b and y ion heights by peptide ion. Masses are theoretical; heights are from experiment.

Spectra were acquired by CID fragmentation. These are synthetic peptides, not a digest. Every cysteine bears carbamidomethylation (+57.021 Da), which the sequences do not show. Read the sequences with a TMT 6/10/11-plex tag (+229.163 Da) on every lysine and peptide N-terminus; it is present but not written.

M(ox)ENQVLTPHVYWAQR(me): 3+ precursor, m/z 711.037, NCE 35
535.780	100 [y(8)²⁺]
1070.553	69 [y(8)]
737.373	62 [y(5)]
1061.550	48 [b(7)]
836.441	45 [y(6)]
748.350	40 [b(4)]
648.334	36 [b(9)²⁺]
847.418	33 [b(5)]
487.254	32 [y(7)²⁺]
960.502	23 [b(6)]
574.310	22 [y(4)]
1171.601	21 [y(9)]
973.500	16 [y(7)]
779.400	15 [b(11)²⁺]
697.869	14 [b(10)²⁺]
692.380	13 [y(11)²⁺]
586.304	10 [y(9)²⁺]
813.431	9 [y(13)²⁺]
971.988	9 [b(14)²⁺]
620.291	8 [b(3)]
872.440	8 [b(12)²⁺]
907.958	8 [b(13)²⁺]
388.230	7 [y(3)]
642.846	7 [y(10)²⁺]
1284.685	6 [y(10)]
506.248	4 [b(2)]
877.952	4 [y(14)²⁺]
317.193	3 [y(2)]
377.206	3 [b(1)]
756.410	3 [y(12)²⁺]
418.724	1 [y(6)²⁺]
1158.603	1 [b(8)]

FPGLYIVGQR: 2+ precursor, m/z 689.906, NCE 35
1002.573	100 [y(9)]
377.239	39 [b(1)]
1019.613	11 [b(7)]
920.544	10 [b(6)]
807.460	9 [b(5)]
572.352	6 [y(5)]
644.397	5 [b(4)]
735.415	4 [y(6)]
1204.693	4 [b(9)]
905.520	3 [y(8)]
360.199	2 [y(3)]
459.267	2 [y(4)]
1076.634	2 [b(8)]
501.790	1 [y(9)²⁺]
531.313	1 [b(3)]
848.499	1 [y(7)]

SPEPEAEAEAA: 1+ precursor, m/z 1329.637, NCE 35
1169.552	100 [b(9)]
1240.589	79 [b(10)]
969.473	68 [b(7)]
1040.510	43 [b(8)]
543.298	39 [b(3)]
769.393	37 [b(5)]
1013.442	26 [y(10)]
840.430	22 [b(6)]
787.347	15 [y(8)]
640.350	2 [b(4)]

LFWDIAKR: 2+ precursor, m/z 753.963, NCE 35
716.498	100 [y(4)]
791.429	48 [b(4)]
676.402	18 [b(3)]
490.323	14 [b(2)]
1017.604	13 [y(6)]
1164.673	13 [y(7)]
666.908	10 [b(7)²⁺]
343.254	9 [b(1)]
831.525	9 [y(5)]
1332.808	8 [b(7)]
416.266	6 [y(5)²⁺]
603.414	5 [y(3)]
358.753	4 [y(4)²⁺]
904.513	4 [b(5)]
532.377	3 [y(2)]
975.550	3 [b(6)]
582.840	2 [y(7)²⁺]

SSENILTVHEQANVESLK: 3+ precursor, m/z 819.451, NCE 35
734.386	100 [b(11)²⁺]
876.460	78 [b(14)²⁺]
769.904	74 [b(12)²⁺]
705.434	68 [y(4)]
670.356	66 [b(10)²⁺]
692.375	51 [y(10)²⁺]
940.981	46 [b(15)²⁺]
989.583	45 [y(7)]
918.546	44 [y(6)]
1073.604	40 [b(8)]
576.392	39 [y(3)]
804.503	39 [y(5)]
826.926	39 [b(13)²⁺]
376.276	35 [y(1)]
605.835	29 [b(9)²⁺]
760.404	28 [b(5)]
873.488	28 [b(6)]
489.360	24 [y(2)]
1117.641	24 [y(8)]
974.536	20 [b(7)]
1246.684	20 [y(9)]
792.433	19 [y(12)²⁺]
647.320	18 [b(4)]
1210.663	12 [b(9)]
984.497	11 [b(16)²⁺]
1041.039	11 [b(17)²⁺]
1383.743	10 [y(10)]
741.909	9 [y(11)²⁺]
962.539	8 [y(15)²⁺]
533.277	4 [b(3)]
1027.060	4 [y(16)²⁺]
1339.706	4 [b(10)]
1482.811	3 [y(11)]
1070.576	2 [y(17)²⁺]
288.700	1 [y(3)²⁺]
559.324	1 [y(8)²⁺]
848.975	1 [y(13)²⁺]
905.517	1 [y(14)²⁺]

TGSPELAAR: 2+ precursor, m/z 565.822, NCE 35
701.367	100 [b(5)]
430.277	69 [y(4)]
885.488	35 [b(7)]
800.426	33 [y(8)]
956.525	31 [b(8)]
475.271	27 [b(3)]
814.451	27 [b(6)]
656.373	22 [y(6)]
175.119	11 [y(1)]
331.218	11 [b(1)]
388.239	8 [b(2)]
743.405	8 [y(7)]
559.320	6 [y(5)]
246.156	3 [y(2)]
317.193	2 [y(3)]
328.690	1 [y(6)²⁺]
572.324	1 [b(4)]